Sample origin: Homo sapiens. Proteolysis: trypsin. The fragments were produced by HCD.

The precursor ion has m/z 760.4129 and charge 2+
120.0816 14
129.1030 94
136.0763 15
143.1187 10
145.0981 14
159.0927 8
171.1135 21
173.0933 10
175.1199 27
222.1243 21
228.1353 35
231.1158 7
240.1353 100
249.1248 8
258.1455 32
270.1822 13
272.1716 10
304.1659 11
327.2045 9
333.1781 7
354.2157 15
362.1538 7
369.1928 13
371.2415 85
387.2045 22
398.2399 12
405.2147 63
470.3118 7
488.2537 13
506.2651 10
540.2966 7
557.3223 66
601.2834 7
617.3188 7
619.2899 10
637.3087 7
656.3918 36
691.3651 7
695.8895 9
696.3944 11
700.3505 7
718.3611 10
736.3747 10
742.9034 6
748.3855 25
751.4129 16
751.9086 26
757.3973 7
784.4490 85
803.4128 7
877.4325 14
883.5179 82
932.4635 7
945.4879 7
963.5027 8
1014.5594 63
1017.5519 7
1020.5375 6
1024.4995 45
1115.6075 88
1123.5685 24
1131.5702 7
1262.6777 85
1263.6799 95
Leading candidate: EKFTMVQVWPVR
Assignment confidence: 99%
Mods: none; Formula: C71H110N18O17S; Calculated monoisotopic mass: 1518.8017 Da; Matched intensity: 73%; Protein match: V-type proton ATPase catalytic subunit A (ATP6V1A, P38606); Protein's organism: Homo sapiens; Observed mass: 1518.811 Da; Order not shown by the fragments: P10-V11
Explained peaks:
y(1) 175.1199
y(3) 371.2415
y(4) 557.3223
y(5) 656.3918
y(6) 784.4490
y(7) 883.5179
y(8) 1014.5594
y(9) 1115.6075
y(10) 1262.6777
y(11) 2+ 695.8895
b(2) 258.1455
b(3) 405.2147
b(4) 506.2651
b(5) 637.3087
b(6) 736.3747
b(8) 963.5027
y(3)-NH3 354.2157
y(4)-NH3 540.2966
b(2)-H2O 240.1353
b(3)-H2O 387.2045
b(4)-H2O 488.2537
b(5)-H2O 619.2899
b(6)-H2O 718.3611
b(8)-H2O 945.4879
b(9)-H2O 1131.5702
precursor-H2O 2+ 751.4129
VQ internal 228.1353
MV internal 231.1158
FT internal 249.1248
VQV internal 327.2045
imm(F) 120.0816
imm(W) 159.0927
y(11) 2+ M+1 696.3944
precursor-H2O 2+ M+1 751.9086
y(10) M+1 1263.6799